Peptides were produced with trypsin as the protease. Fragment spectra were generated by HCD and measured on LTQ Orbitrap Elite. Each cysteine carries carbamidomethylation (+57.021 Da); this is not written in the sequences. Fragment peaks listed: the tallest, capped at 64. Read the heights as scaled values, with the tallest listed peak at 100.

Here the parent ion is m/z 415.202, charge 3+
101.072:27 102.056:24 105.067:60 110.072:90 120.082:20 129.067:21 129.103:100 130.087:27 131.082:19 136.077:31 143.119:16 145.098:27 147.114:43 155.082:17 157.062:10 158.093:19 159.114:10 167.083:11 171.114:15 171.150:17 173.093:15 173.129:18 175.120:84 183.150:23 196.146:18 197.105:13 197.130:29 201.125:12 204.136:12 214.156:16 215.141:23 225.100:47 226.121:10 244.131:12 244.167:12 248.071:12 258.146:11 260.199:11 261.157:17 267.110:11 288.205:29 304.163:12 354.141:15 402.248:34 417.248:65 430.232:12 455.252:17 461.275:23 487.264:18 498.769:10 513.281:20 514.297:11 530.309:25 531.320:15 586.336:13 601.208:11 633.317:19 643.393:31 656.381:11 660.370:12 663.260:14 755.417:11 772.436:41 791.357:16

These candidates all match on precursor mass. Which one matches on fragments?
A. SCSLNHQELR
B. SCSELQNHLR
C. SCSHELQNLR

The peptide is SCSHELQNLR (C).

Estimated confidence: high
Explained peaks:
- imm. H, 110.07
- y_1, 175.12
- y_6, 772.44
- y_3, 402.25
- y_5, 643.39
- y_2, 288.21
- imm. Q, 101.07
- y_4, 530.31
- imm. E, 102.06
- y_4-NH3, 513.28
- y_1-NH3, 158.09
- y_7²⁺, 455.25
- internal SHE, 354.14
- b_2, 248.07
- b_5, 601.21
- y_8²⁺, 498.77